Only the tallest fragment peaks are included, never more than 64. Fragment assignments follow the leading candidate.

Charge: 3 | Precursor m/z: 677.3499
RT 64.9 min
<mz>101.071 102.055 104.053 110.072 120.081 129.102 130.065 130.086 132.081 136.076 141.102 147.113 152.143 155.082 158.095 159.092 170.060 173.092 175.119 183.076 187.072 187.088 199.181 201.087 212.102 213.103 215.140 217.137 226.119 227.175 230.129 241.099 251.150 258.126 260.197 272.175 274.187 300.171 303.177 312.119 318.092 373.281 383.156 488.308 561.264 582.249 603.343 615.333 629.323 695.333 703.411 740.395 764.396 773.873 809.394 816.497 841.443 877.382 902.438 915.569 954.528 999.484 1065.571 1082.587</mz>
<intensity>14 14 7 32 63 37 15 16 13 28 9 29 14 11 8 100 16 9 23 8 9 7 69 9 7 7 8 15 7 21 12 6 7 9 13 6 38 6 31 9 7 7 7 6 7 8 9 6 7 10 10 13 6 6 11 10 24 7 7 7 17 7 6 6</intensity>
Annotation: 147.113 = y1, 260.197 = y2, 373.281 = y3, 488.308 = y4, 603.343 = y5, 740.395 = y6, 841.443 = y7, 954.528 = y8, 1082.587 = y9, 615.333 = y10++, 773.873 = y13++, 809.394 = y14++, 902.438 = y15++, 227.175 = b2, 129.102 = y1-H2O, 130.086 = y1-NH3, 1065.571 = y9-NH3, 199.181 = a2, 187.072 = internal-AD, 215.140 = internal-LT, 230.129 = internal-WA-CO, 258.126 = internal-WA, 272.175 = internal-LW-CO, 300.171 = internal-LW, 318.092 = internal-DSD, 101.071 = imm. Q, 110.072 = imm. H, 120.081 = imm. F, 159.092 = imm. W
Proposed peptide: LLWADSDFQLTHDDLLK (0.99)
Elemental formula: C93H140N22O29
Backbone bonds with an ion: 13 of 16
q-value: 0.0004
Precursor neutral mass: 2029.028 Da

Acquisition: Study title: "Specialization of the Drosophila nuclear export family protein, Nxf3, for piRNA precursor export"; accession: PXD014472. The sample was prepared from Drosophila melanogaster. Sample conditions: strain: w1118; material: ovary; genotype: wild type (control); time: 3-5 days old; treatment: Nxf3 immunoprecipitation; extract: anti-Nxf3 immunoprecipitate, on-bead trypsin digest. Protease for the digest: trypsin. Setup: Q Exactive HF, HCD.